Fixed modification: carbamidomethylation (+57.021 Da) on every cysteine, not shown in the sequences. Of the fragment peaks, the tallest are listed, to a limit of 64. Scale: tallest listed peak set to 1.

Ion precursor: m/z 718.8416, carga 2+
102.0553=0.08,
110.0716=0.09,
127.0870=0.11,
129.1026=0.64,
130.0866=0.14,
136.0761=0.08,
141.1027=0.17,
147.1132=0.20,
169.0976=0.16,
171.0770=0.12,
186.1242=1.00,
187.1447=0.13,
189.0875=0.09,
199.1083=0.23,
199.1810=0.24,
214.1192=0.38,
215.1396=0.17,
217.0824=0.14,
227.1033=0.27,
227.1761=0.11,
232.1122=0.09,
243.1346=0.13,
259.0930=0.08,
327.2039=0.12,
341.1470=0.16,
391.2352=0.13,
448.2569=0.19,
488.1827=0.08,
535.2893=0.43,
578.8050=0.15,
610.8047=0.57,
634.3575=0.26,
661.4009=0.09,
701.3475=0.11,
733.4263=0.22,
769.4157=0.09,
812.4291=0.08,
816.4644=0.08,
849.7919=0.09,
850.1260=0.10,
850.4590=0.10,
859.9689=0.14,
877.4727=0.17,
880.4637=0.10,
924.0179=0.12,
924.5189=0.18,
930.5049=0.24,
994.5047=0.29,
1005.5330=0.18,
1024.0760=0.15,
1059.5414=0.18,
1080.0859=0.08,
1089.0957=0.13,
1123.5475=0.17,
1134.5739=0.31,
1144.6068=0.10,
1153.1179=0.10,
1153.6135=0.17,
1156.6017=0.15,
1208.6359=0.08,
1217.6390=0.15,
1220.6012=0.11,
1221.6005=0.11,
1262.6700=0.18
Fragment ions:
147.1132 y1+
391.2352 y3+
448.2569 y4+
535.2893 y5+
634.3575 y6+
733.4263 y7+
880.4637 y8+
994.5047 y9+
1123.5475 y10+
1220.6012 y11+
610.8047 y11++
217.0824 b2+
129.1026 y1-H2O+
130.0866 y1-NH3+
816.4644 y8-CH4SO+
930.5049 y9-CH4SO+
1059.5414 y10-CH4SO+
1156.6017 y11-CH4SO+
578.8050 y11-CH4SO++
189.0875 a2+
341.1470 internal-PEN
488.1827 internal-PENM[Oxidation]
102.0553 imm(E)
1221.6005 y11+ isotope
Best match: TDPENM[Oxidation]VVSGPFK
Probability correct: 99%
Could also be: none
Modifications: oxidation on M6
Molecular formula: C62H97N15O22S
Precursor error: +2.3 ppm
Intensity explained: 43%
Bonds covered: 10 of 12
Precursor neutral mass: 1435.669 Da

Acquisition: The biological material was derived from Borreliella burgdorferi. Sample conditions: run type: fraction series; strain: B31-5A4; extract: total proteome, high pH reversed-phase fractionation; fraction: fraction 14.